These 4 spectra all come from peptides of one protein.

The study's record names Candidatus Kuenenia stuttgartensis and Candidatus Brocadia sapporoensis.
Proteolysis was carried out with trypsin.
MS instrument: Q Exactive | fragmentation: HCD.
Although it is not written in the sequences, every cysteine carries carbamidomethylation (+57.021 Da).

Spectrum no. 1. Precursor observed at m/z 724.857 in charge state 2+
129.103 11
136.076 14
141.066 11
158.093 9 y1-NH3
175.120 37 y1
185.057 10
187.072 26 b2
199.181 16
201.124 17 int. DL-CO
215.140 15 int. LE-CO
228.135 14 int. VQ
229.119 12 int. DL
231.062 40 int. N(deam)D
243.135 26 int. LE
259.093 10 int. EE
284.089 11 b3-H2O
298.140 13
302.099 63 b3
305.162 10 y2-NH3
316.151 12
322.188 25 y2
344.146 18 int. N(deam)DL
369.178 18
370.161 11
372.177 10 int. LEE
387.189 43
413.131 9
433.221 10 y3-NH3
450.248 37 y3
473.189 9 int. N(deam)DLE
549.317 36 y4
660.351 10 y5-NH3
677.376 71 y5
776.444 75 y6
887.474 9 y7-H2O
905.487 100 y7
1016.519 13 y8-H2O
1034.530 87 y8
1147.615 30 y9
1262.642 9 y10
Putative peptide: AN(deam)DLEEVQVQFR
How sure: very high, 98%

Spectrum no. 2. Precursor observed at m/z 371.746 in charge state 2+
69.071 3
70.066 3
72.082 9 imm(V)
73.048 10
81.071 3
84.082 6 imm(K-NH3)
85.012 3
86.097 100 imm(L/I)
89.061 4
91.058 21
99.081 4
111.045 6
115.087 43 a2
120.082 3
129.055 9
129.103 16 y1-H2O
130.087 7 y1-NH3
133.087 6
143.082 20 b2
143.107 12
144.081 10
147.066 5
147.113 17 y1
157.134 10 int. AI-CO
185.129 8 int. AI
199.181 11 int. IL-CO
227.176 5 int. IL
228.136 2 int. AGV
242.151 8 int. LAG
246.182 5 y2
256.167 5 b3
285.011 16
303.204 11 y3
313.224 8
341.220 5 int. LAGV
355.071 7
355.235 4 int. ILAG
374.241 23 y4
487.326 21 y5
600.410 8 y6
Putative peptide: AAILAGVK
How sure: very high, 99%

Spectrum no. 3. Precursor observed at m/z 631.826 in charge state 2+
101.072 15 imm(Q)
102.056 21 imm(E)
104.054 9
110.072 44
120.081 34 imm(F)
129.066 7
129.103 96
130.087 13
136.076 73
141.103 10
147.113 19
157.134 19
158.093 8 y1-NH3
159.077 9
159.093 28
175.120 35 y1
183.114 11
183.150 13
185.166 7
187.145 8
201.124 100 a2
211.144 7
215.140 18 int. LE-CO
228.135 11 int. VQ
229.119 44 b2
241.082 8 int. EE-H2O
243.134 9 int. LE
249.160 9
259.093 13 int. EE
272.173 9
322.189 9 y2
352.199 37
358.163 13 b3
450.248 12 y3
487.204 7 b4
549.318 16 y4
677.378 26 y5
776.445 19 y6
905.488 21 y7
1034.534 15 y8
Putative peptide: DLEEVQVQFR
How sure: very high, 99%

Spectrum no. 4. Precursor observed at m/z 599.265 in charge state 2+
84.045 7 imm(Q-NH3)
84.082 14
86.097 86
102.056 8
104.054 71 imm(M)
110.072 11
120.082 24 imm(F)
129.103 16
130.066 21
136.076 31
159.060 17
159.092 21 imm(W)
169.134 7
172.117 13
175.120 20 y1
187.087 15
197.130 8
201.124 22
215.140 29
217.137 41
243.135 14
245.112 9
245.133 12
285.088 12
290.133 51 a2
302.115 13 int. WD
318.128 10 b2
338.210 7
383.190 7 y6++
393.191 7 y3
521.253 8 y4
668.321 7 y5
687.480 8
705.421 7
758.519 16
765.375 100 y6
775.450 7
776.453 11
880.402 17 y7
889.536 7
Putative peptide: MWDPFQSMR
How sure: very high, 99%

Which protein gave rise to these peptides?
Small soluble cyt c (naxL, Q1Q7P4, Kuenenia stuttgartiensis).

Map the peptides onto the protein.
MWDPFQSMR (35-43), AAILAGVK (64-71), ANDLEEVQVQFR (103-114), DLEEVQVQFR (105-114).

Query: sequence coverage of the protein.
The peptides include 29 of the 135 residues of the protein (21%).